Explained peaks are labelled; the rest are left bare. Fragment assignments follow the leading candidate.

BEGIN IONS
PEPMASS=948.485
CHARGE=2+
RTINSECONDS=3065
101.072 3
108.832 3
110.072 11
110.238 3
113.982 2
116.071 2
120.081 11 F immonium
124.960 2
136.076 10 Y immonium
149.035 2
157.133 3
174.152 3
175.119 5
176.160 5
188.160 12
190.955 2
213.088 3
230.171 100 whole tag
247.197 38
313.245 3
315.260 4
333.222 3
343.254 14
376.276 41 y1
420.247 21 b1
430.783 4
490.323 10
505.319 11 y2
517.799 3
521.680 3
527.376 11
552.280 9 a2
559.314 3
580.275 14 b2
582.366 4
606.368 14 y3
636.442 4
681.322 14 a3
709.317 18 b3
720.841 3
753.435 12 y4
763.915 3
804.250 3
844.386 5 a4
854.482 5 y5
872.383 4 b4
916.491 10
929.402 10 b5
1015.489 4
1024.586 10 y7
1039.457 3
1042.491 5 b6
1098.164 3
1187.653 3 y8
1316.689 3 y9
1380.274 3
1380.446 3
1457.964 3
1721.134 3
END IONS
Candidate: (+229.16)-W(+3.99)C(+57.02)EYGLTFTEK(+229.16), 90%
Mods: a TMT 6/10/11-plex tag on the N-terminus, oxidation to kynurenine on W1, carbamidomethylation on C2 and a TMT 6/10/11-plex tag on K11; Calculated mass: 1894.9541 Da; Cleavages seen: 10 of 10; Organism: Mus musculus

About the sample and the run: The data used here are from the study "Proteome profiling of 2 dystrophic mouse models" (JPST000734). Derived from Mus musculus. The sample: strain: C57BL/6 background; material: tibialis anterior muscle; health: mixed: healthy and Duchenne muscular dystrophy models; time: 80 weeks of age; multiplexed genotypes: wild type, mdx, mdx52 (3 mice each); fraction: IEF fraction 56. Cleaved with trypsin. For these measurements the instrument was Q Exactive and fragmentation was done by HCD.